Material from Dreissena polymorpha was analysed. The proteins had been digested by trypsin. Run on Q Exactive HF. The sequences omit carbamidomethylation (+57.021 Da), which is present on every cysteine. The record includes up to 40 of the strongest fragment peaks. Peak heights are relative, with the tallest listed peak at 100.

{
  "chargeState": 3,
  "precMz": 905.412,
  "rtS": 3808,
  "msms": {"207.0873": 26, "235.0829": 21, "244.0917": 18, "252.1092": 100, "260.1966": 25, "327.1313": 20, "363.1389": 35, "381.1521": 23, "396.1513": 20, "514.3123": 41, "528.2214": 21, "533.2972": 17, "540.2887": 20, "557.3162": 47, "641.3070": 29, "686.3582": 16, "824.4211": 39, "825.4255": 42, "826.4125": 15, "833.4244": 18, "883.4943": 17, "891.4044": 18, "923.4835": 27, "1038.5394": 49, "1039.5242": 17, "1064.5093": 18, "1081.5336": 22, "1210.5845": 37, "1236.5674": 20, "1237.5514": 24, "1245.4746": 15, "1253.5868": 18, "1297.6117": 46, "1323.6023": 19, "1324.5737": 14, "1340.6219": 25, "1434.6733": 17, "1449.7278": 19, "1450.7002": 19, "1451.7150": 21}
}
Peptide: HNEFLTFTCSHSGDTFFEPNK(carb)R
Probability correct: 0.85
Other contenders: another sequence or form, probability 0.15
PTMs: carbamylation on K21
Formula: C119H168N34O38S
Theoretical neutral mass: 2713.1979 Da
Intensity explained: 45%
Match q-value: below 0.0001
Order not shown by the fragments: H1-N2, T6-H11, G13-D14, T15-F16, P19-R22
Peak labels: y4 at 557.3162; y5 at 686.3582; y6 at 833.4244; y8 at 1081.5336; y10 at 1253.5868; y11 at 1340.6219; b2 at 252.1092; b3 at 381.1521; b4 at 528.2214; b5 at 641.3070; y4-17 at 540.2887; y8-17 at 1064.5093; y10-17 at 1236.5674; y11-17 at 1323.6023; b2-17 at 235.0829; b3-18 at 363.1389; int. NE at 244.0917